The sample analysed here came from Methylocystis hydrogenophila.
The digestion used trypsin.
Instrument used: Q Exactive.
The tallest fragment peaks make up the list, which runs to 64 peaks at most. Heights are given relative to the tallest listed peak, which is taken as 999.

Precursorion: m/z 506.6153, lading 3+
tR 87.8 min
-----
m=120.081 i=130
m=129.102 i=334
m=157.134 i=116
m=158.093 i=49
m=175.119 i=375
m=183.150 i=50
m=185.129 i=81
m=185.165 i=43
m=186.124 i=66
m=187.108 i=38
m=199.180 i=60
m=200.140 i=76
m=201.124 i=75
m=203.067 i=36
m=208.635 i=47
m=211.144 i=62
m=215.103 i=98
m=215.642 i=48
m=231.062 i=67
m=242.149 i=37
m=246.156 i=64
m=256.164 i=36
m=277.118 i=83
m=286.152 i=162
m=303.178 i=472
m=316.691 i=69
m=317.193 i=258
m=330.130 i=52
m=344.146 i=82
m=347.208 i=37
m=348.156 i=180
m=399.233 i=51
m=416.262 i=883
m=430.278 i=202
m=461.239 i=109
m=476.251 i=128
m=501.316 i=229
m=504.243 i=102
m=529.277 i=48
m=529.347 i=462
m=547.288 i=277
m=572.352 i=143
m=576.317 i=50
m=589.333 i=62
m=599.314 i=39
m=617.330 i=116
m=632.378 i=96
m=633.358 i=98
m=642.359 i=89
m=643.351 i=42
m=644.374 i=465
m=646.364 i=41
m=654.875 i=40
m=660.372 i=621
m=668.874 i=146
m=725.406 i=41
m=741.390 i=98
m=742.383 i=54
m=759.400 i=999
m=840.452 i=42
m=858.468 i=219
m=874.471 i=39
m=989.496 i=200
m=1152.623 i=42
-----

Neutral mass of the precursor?
It comes to 1516.824 Da, via (m/z − 1.00728) × 3.

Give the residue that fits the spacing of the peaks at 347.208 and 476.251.
For a gap of 129.043, the match is glutamate (E), with residue mass 129.043.

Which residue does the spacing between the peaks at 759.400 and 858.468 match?
The gap is 99.068, which matches valine (V), residue mass 99.068.

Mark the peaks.
759.400 y6, 416.262 y3, 660.372 b6, 303.178 y2, 644.374 y5, 529.347 y4, 175.119 y1, 547.288 b5, 858.468 y7, 989.496 b9, 348.156 FEA internal, 286.152 y2-NH3, 120.081 imm F, 476.251 b4, 157.134 AL-CO internal, 461.239 FEAL internal, 741.390 y6-H2O, 215.103 VD internal, 632.378 a6, 642.359 b6-H2O, 277.118 FE internal, 344.146 DDL internal, 185.129 AL internal, 200.140 b2, 231.062 DD internal, 330.130 VDD internal, 399.233 y3-NH3, 158.093 y1-NH3, 529.277 b5-H2O, 208.635 y3 2+, 840.452 y7-H2O, 643.351 b6-NH3, 874.471 b8, 187.108 VD-CO internal, 242.149 IQ internal, 347.208 b3, 203.067 DD-CO internal

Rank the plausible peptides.
AKFEALVDDLIQR
Reliability: 0.98
Other candidates: none

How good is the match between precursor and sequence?
m/z (calc) = 506.6156; error = -0.6 ppm.

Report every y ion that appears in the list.
y1, y2, y3, y4, y5, y6 and y7.

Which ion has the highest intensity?
m/z 759.400: y6, the last 6 residues (DDLIQR), charge 1+.

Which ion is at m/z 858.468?
The ion y7 gives the peak at m/z 858.468; it corresponds to the last 7 residues (VDDLIQR), charge 1+.